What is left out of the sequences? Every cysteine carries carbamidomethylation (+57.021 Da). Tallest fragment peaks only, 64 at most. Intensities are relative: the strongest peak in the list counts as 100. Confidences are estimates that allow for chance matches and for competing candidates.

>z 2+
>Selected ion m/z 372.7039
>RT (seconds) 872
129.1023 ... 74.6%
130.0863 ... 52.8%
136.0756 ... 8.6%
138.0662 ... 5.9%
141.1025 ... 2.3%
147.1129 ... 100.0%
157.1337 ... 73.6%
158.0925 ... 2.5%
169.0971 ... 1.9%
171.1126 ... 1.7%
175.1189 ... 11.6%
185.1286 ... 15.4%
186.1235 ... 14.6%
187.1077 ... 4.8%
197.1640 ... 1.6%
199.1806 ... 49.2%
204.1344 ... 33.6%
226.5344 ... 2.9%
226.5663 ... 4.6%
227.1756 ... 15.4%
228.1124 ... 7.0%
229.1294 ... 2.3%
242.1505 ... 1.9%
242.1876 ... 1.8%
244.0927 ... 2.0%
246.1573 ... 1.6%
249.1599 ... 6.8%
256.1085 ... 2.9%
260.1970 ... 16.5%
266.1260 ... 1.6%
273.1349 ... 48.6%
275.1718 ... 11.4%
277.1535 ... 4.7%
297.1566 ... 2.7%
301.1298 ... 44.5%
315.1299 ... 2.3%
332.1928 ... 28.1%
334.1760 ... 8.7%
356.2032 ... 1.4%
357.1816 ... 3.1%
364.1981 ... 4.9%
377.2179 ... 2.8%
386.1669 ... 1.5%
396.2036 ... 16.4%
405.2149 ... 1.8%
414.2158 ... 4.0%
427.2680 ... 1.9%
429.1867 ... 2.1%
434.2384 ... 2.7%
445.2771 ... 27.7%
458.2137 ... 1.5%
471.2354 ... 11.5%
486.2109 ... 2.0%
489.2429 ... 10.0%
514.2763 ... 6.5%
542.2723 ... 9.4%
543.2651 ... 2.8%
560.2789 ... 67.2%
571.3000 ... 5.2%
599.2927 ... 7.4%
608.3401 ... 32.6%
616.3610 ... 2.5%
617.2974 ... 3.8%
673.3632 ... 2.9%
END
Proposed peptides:
  AIADQAR: 98%
Formula: C30H53N11O11 | Calculated mass: 743.3926 Da | Explained intensity: 23% | Bond coverage: 5 of 6 | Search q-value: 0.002 | Taxon: Fervidobacterium pennivorans
Identified fragments: 157.1337 (a(2)) | 158.0925 (y(1)-NH3) | 175.1189 (y(1)) | 185.1286 (b(2)) | 229.1294 (y(2)-NH3) | 246.1573 (y(2)) | 315.1299 (internal ADQ) | 356.2032 (y(3)-H2O) | 386.1669 (internal ADQA) | 471.2354 (y(4)-H2O) | 489.2429 (y(4)) | 542.2723 (y(5)-H2O) | 560.2789 (y(5)) | 673.3632 (y(6))

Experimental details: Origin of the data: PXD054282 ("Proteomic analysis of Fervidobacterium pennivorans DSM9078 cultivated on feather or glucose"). Sample from Fervidobacterium pennivorans DSM 9078. Proteins were extracted by bead-beating, briefly run into SDS-PAGE as a single band, alkylated and digested with trypsin. Peptides were analysed on an Orbitrap Exploris 480 in data-dependent mode and quantified by spectral counting. Sample details: strain: DSM 9078; genome: CP003260. Proteolytic enzyme: trypsin. For these measurements the instrument was Orbitrap Exploris 480.